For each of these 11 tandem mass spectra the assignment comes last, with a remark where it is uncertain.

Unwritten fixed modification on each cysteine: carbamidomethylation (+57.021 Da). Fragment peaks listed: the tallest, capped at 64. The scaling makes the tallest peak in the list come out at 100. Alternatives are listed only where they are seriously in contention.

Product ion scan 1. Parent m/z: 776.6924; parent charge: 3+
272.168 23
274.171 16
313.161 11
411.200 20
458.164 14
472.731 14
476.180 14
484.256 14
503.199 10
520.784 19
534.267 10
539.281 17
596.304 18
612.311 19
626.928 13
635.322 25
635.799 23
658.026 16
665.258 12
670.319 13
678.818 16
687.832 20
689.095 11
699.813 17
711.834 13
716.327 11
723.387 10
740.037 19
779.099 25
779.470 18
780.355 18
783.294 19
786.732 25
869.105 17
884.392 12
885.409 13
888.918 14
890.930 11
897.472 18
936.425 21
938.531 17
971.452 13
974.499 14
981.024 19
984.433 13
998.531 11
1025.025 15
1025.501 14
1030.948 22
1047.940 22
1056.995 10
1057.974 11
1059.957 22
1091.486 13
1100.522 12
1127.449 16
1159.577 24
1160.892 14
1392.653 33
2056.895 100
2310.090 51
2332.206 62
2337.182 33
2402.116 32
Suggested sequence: SKPTDGMK(+86.04)WTSSDWTFDPR (very low, 25%); SK(+86.04)PTDGMKWTSSDWTFDPR (very low, 10%)
The peaks do not settle the modification site.
Peak assignments under the best match: 2056.895: b17+, 1392.653: b12+, 635.322: y5+, 272.168: y2+, 936.425: y7+, 687.832: b12-H2O++, 411.200: y6++, 476.180: int SSDW, 971.452: b16++, 1100.522: b9-NH3+, 716.327: int PTDGMK(+86.04), 534.267: y4+

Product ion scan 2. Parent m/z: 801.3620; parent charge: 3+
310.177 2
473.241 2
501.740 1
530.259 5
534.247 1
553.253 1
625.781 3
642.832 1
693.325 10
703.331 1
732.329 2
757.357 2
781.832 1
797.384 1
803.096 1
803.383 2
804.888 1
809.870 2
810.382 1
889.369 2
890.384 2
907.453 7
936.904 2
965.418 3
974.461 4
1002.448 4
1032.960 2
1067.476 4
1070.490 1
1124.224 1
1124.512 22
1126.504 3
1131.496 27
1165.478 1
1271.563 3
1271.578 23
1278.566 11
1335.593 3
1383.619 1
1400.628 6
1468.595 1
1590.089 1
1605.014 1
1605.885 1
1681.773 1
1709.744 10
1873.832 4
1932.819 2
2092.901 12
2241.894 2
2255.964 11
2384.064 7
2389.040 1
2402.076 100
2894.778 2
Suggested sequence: IYSHSGEDIEFGCK(+86.04)YGYYK (fairly high, 90%)
Theoretical neutral mass: 2401.0573 Da
Precursor error: +2.9 ppm
Cleavages seen: 11 of 18
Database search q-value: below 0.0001
Protein's organism: Mus musculus
Order taken from the database: I1-D8
Peak assignments: 2402.076: p+, 1131.496: b10+, 1271.578: y9+, 1124.512: y8+, 2092.901: b17+, 1278.566: b11+, 2255.964: b18+, 1709.744: b14+, 693.325: y5+, 907.453: y6+, 1400.628: y10+, 530.259: y4+, 1002.448: b9+, 974.461: a9+, 1067.476: y7+, 1335.593: b12+, 965.418: b16++, 473.241: y3+, 889.369: b8+, 936.904: b15++, 310.177: y2+, 757.357: y11++, 534.247: y7++

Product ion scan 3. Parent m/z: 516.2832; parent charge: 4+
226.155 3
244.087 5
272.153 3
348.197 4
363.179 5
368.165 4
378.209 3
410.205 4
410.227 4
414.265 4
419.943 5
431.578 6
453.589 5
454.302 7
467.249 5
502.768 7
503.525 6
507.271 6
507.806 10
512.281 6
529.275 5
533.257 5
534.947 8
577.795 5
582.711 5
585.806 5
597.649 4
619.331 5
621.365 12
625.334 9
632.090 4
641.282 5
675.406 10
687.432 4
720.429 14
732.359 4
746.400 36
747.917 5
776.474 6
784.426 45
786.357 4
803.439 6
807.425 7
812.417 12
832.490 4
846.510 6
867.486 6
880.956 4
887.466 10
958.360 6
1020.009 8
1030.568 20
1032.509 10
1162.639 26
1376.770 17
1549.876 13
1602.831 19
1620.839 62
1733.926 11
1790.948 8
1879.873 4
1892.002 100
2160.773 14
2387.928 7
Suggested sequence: GITGIEDK(+86.04)EAWHGKPLPK (fairly high, 90%)
Theoretical neutral mass: 2061.0895 Da
Precursor error: +6.9 ppm
Cleavages seen: 9 of 17
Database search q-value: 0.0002
Protein's organism: Mus musculus
Order taken from the database: G1-I2, E9-W11, H12-K14, P15-K18
Peak assignments: 1892.002: y16+, 1620.839: y13+, 746.400: y12++, 1162.639: y10+, 1602.831: y13-H2O+, 1376.770: y11+, 1733.926: y14+, 887.466: y15-NH3++, 1790.948: y15+, 454.302: y4+, 776.474: y7+, 597.649: y15+++, 226.155: y2-H2O+

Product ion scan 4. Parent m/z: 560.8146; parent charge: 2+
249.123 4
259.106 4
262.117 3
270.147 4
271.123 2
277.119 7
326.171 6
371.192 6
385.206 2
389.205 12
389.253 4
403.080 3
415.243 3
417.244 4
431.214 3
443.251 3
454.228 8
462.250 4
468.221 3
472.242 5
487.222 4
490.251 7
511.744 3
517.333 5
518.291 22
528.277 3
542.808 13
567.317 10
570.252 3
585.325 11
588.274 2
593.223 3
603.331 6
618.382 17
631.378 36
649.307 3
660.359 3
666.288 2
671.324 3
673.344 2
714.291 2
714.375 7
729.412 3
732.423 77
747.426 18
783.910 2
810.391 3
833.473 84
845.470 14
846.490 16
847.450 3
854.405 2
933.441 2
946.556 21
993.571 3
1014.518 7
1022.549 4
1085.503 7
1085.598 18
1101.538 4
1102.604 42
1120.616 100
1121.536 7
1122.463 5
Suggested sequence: SSLTTIEK(+86.04)R (fairly high, 90%)
Theoretical neutral mass: 1119.6136 Da
Precursor error: +1.0 ppm
Cleavages seen: 6 of 8
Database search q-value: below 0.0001
Protein's organism: Mus musculus
Order taken from the database: K8-R9
Peak assignments: 1120.616: p+, 833.473: y6+, 732.423: y5+, 631.378: y4+, 518.291: y3+, 946.556: y7+, 389.205: b4+, 585.325: b6-H2O+, 490.251: b5+, 714.375: b7-H2O+, 371.192: b4-H2O+, 603.331: b6+, 472.242: b5-H2O+, 417.244: y6++, 389.253: y2+, 270.147: b3-H2O+

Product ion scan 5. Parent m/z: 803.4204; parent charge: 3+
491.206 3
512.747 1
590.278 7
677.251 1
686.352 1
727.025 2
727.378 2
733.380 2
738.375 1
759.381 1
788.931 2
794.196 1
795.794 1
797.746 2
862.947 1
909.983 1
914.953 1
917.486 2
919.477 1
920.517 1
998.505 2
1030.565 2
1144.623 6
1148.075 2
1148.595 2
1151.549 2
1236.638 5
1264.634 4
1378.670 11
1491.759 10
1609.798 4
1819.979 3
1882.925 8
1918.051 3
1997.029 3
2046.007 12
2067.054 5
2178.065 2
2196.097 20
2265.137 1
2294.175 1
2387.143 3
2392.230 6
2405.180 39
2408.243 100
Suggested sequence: LVEALCAEHQINLIK(+86.04)VDDNK (fairly high, 90%)
Theoretical neutral mass: 2407.2417 Da
Precursor error: -1.0 ppm
Cleavages seen: 12 of 19
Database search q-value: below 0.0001
Protein's organism: Mus musculus
Order taken from the database: A7-Q10, I14-K15, D17-K20
Peak assignments: 2408.243: p+, 2196.097: y18+, 1378.670: b12+, 1491.759: b13+, 1882.925: y15+, 590.278: y5+, 1144.623: y9+, 2067.054: y17+, 1236.638: a11+, 1264.634: b11+, 491.206: y4+, 1918.051: b16+, 917.486: y7+, 797.746: p-NH3+++, 1148.075: y19++, 1151.549: b10+, 2178.065: y18-H2O+, 998.505: y16++, 1030.565: y8+, 909.983: b15++, 686.352: b6+

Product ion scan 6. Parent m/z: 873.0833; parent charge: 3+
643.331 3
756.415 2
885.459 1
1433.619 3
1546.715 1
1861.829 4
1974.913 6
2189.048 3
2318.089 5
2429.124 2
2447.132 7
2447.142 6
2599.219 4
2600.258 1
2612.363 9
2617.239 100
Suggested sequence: AVEEK(+86.04)IEWLESHQDADIEDFK (low, 40%)
Peak assignments: 2617.239: p+, 2447.132: y19+, 1974.913: y16+, 2318.089: y18+, 1861.829: y15+, 2189.048: y17+, 643.331: b5+, 1433.619: y12+, 756.415: b6+, 2429.124: y19-H2O+, 885.459: b7+, 1546.715: y13+

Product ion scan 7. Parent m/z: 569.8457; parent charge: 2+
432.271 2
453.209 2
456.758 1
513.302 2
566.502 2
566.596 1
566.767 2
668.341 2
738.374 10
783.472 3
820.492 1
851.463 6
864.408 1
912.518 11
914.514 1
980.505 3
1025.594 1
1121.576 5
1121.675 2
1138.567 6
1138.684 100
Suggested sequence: LLEK(+86.04)HITAK (very low, 35%)
Peak assignments: 1138.684: p+, 912.518: y7+, 783.472: y6+, 513.302: y8++, 456.758: y7++, 1025.594: y8+, 820.492: b6+

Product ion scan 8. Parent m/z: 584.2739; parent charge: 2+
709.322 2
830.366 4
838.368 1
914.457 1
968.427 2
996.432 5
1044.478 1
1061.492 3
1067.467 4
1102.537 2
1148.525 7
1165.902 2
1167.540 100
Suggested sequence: K(+72.02)HGGPADEER (low, 40%)
Peak assignments: 1167.540: p+, 830.366: y8+

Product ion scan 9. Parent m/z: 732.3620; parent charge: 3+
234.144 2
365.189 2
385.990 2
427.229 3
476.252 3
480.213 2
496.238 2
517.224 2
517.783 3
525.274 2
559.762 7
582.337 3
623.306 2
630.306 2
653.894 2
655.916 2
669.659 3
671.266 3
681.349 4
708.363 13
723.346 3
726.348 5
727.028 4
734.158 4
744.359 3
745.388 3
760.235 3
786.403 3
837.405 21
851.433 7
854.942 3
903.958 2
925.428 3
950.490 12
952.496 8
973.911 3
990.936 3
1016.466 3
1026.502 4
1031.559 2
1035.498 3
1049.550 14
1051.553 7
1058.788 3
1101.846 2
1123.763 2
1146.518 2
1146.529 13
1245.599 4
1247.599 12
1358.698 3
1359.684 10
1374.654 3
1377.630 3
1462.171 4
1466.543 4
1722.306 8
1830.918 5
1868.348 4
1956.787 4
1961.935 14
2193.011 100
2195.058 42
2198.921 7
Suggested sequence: KSQDSEVDSGIVIEK(+86.04)EMSK (low, 40%)
Peak assignments: 837.405: y6+, 1049.550: y8+, 1961.935: b17+, 1146.529: b11+, 708.363: y5+, 950.490: y7+, 851.433: b15++, 1830.918: b16+, 726.348: p-H2O+++, 1245.599: b12+, 744.359: b14++, 1358.698: b13+, 1016.466: b18-NH3++, 623.306: b12++, 234.144: y2+, 517.224: b10++, 1031.559: y8-H2O+, 525.274: y8++, 365.189: y3+

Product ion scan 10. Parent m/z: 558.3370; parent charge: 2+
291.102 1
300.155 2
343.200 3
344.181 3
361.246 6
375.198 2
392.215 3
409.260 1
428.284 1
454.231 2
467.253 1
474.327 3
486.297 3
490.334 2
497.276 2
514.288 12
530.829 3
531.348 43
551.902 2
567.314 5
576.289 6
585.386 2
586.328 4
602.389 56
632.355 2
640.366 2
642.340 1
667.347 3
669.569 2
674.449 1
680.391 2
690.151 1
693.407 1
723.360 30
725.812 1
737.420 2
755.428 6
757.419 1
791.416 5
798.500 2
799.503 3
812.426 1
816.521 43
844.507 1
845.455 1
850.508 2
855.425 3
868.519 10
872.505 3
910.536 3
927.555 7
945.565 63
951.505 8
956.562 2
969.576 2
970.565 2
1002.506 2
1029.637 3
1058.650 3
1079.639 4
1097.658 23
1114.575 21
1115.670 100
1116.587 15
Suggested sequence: GLEK(+86.04)AGLLTK (fairly high, 90%)
Theoretical neutral mass: 1114.6598 Da
Precursor error: -0.3 ppm
Cleavages seen: 9 of 9
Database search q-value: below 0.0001
Protein's organism: Mus musculus
Order taken from the database: none
Peak assignments: 1115.670: p+, 945.565: y8+, 602.389: y6+, 816.521: y7+, 531.348: y5+, 514.288: b4+, 868.519: b8+, 927.555: y8-H2O+, 361.246: y3+, 755.428: b7+, 567.314: b5-H2O+, 344.181: int EK(+86.04), 1058.650: y9+, 343.200: int K(+86.04)AG, 474.327: y4+, 486.297: a4+, 799.503: y7-NH3+, 969.576: b9+, 300.155: b3+, 737.420: b7-H2O+, 798.500: y7-H2O+, 850.508: b8-H2O+, 642.340: b6+

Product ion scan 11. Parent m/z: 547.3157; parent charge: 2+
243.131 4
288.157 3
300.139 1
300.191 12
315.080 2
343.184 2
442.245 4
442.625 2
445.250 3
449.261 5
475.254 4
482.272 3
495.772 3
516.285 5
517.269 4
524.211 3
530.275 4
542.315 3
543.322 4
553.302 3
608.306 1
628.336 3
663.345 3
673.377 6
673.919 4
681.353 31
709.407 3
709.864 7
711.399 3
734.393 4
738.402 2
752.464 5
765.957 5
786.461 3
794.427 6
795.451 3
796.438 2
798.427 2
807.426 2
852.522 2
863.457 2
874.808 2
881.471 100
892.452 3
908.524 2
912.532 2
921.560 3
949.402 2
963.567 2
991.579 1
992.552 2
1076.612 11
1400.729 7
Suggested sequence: LVSLEK(+86.04)YR (fairly high, 90%)
Theoretical neutral mass: 1092.6179 Da
Precursor error: -1.0 ppm
Cleavages seen: 4 of 7
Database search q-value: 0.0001
Protein's organism: Mus musculus
Order taken from the database: L1-V2, K6-R8
Peak assignments: 881.471: y6+, 681.353: y4+, 300.191: b3+, 243.131: int LE, 542.315: b5+, 663.345: y4-H2O+, 863.457: y6-H2O+

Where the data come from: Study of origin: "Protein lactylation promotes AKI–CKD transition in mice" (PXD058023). Biological source: Mus musculus. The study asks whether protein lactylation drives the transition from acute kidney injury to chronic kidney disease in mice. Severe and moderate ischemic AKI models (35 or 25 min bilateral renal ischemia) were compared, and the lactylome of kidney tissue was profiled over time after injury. Enzyme: trypsin. Spectra were acquired on timsTOF Pro. Where isotope peaks gave a fragment's charge, it was converted to its singly charged m/z.